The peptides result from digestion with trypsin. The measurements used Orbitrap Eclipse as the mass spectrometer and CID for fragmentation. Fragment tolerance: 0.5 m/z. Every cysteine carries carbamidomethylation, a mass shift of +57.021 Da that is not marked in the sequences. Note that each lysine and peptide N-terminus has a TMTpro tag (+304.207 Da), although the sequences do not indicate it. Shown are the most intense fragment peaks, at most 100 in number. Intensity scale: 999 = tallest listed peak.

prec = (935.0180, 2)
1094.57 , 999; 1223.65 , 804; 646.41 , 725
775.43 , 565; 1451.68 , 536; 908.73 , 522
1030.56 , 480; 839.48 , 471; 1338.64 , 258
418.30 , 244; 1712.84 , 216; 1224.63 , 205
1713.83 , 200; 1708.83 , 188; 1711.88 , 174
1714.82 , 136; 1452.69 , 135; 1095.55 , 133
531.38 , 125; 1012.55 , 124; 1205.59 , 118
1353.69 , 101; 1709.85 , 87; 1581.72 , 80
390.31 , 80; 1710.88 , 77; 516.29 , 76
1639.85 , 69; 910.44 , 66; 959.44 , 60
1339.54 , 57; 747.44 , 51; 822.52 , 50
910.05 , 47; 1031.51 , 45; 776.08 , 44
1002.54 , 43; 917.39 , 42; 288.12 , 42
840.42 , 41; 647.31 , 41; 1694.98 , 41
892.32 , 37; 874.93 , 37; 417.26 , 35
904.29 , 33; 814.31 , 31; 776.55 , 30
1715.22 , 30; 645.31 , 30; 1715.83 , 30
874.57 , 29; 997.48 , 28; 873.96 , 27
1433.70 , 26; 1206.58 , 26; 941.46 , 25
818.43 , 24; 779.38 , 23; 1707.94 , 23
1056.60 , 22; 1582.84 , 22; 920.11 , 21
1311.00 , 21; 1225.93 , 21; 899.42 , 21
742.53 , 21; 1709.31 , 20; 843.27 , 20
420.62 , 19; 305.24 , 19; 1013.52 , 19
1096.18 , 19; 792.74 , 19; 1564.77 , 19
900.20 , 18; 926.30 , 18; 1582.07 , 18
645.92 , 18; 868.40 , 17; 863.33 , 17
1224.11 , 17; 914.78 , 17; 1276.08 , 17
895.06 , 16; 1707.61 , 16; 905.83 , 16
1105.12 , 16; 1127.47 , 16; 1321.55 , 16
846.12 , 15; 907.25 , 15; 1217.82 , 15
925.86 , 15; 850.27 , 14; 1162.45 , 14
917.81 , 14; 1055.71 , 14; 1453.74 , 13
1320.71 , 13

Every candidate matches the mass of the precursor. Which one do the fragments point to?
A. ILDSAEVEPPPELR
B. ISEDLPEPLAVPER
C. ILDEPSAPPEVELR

The answer is C, ILDEPSAPPEVELR. Looking at matched b and y ions, we get 11 for A, 5 for B and 24 for C.

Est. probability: 0.99
Fragment annotation:
288.12 → y2
390.31 → a1
417.26 → y3
418.30 → b1
516.29 → y4
531.38 → b2
645.31 → y5
646.41 → b3
647.31 → b3 M+1
742.53 → y6
747.44 → a4
775.43 → b4
822.52 → y7-NH3
839.48 → y7
840.42 → y7 M+1
910.44 → y8
941.46 → b6-H2O
959.44 → b6
997.48 → y9
1002.54 → a7
1012.55 → b7-H2O
1013.52 → b7-H2O M+1
1030.56 → b7
1031.51 → b7 M+1
1094.57 → y10
1095.55 → y10 M+1
1205.59 → y11-H2O
1223.65 → y11
1338.64 → y12
1339.54 → y12 M+1
1353.69 → b10
1433.70 → y13-H2O
1451.68 → y13
1581.72 → b12
1694.98 → b13